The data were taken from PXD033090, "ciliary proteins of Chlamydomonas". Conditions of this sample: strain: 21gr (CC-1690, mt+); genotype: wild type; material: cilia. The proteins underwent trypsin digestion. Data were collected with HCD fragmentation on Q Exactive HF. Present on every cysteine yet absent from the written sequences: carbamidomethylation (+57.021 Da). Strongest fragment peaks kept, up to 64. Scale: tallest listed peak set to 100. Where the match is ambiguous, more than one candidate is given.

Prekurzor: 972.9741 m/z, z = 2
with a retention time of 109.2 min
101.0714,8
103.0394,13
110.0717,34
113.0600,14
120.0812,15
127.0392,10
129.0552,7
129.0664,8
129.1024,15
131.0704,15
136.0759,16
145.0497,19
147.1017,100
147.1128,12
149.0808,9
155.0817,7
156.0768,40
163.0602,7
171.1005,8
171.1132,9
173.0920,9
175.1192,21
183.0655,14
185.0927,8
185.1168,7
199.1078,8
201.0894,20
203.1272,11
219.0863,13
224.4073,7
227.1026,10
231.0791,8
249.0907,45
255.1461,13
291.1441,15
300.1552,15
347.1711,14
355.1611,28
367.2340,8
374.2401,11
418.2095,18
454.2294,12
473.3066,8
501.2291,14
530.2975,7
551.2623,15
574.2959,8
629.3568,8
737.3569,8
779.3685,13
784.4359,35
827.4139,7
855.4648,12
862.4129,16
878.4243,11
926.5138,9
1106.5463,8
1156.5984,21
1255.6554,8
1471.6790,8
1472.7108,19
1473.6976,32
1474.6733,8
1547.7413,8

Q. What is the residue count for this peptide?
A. Residues: 18.

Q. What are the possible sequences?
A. M(+15.99)TSPEQVTEAAPLGVYVH (99%)

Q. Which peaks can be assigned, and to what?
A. 156.08 -> y1; 255.15 -> y2; 418.21 -> y3; 574.30 -> y5; 784.44 -> y7; 855.46 -> y8; 926.51 -> y9; 1156.60 -> y11; 1255.66 -> y12; 249.09 -> b2; 185.09 -> b2-CH4SO; 231.08 -> b2-H2O; 355.16 -> int PEQ; 367.23 -> int PLGV; 454.23 -> int PEQV; 530.30 -> int PLGVY; 101.07 -> imm Q; 110.07 -> imm H; 136.08 -> imm Y

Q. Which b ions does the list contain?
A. b2.

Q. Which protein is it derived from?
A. Dynein alpha chain, flagellar outer arm (ODA11, Q39610), residues 4388 to 4405; number of other genes with the same peptide: 1.

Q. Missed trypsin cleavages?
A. None were missed.

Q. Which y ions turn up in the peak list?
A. y1, y2, y3, y5, y7, y8, y9, y11 and y12.